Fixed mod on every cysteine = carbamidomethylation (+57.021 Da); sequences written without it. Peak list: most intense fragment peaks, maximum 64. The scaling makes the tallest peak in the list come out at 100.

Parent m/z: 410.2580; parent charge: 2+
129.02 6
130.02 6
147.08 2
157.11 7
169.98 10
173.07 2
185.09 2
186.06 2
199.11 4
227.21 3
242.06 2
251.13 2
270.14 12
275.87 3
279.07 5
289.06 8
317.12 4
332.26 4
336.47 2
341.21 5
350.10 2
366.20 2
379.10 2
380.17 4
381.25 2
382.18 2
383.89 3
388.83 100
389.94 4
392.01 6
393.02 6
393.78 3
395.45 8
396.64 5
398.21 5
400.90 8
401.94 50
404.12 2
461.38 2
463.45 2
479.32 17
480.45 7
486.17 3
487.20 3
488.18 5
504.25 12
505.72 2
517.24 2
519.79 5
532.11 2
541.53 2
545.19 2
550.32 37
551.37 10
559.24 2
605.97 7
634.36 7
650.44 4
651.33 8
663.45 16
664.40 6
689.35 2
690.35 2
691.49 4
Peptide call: [Carbamyl]-LLAGFKK
Est. probability: 90%
Mods: carbamylation on the N-terminus | Chemical formula: C39H66N10O9 | Calculated monoisotopic mass: 818.5014 Da | Share of listed intensity explained: 27% | Protein match: 2,3-dihydroxybenzoate-AMP ligase (dhbE, P40871) | Protein's organism: Bacillus subtilis | Neutral mass: 818.501 Da | Order taken from the database: F5-K7
Identified fragments:
y4: 479.32
y5: 550.32
y6: 663.45
y6++: 332.26
b1: 157.11
b2: 270.14
b3: 341.21
b4: 398.21
b4-H2O: 380.17
y4 isotope: 480.45
y5 isotope: 551.37
y6 isotope: 664.40

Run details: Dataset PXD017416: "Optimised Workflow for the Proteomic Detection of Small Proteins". The sample derives from Bacillus subtilis subsp. subtilis str. 168. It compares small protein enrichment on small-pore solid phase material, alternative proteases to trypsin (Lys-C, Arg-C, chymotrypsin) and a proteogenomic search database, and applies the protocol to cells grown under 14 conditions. Recorded for this sample: strain: 168 trp+; material: cells; extract: Lys-C digest; method: LTQ Orbitrap Elite, CID. Peptides were generated by digestion with trypsin. MS/MS fragmentation: CID. Low-resolution MS/MS; allow 0.5 m/z on fragment masses.